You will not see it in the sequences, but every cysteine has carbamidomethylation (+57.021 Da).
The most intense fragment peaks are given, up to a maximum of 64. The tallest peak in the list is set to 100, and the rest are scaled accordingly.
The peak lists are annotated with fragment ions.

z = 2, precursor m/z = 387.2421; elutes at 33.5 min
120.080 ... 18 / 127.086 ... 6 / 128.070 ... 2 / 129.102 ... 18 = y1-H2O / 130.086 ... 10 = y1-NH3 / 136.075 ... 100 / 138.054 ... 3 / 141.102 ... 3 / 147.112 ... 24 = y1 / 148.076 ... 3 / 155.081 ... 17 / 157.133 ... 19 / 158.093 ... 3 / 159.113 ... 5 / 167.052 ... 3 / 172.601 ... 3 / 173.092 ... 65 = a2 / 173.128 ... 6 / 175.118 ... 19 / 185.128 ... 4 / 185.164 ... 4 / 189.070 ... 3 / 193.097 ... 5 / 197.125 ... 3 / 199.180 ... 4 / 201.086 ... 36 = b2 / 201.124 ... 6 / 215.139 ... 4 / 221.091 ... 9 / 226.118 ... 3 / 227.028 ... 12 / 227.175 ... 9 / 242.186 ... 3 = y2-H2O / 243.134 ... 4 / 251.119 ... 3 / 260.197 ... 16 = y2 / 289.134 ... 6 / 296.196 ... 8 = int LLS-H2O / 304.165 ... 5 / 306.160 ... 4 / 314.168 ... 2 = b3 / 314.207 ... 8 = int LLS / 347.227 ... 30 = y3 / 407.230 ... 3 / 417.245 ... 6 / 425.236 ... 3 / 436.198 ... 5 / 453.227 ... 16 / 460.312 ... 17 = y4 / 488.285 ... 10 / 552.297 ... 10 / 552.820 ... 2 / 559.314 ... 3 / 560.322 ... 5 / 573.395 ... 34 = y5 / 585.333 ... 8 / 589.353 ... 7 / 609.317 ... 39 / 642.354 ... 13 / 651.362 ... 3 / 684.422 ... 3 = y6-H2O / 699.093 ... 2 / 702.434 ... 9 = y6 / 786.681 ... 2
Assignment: AELLSLK (confidence 0.99)
Mods: none
Chemical formula: C35H64N8O11
Calculated mass: 772.4695 Da
Backbone bonds with an ion: 6 of 6
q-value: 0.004
Protein: Nuclear factor interleukin-3-regulated protein (NFIL3, Q16649)
Location: 117-123

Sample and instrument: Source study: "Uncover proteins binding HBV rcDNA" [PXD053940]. The biological material was derived from Homo sapiens. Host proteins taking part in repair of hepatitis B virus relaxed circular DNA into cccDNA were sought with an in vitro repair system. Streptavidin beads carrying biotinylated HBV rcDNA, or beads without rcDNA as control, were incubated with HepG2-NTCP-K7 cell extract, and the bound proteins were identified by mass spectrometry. Conditions of this sample: strain: HepG2-NTCP-K7; material: cell extract; time: 5 min; extract: streptavidin bead pull-down, urea elution. Digestion: trypsin. Which instrument and fragmentation? Orbitrap Exploris 480 and HCD.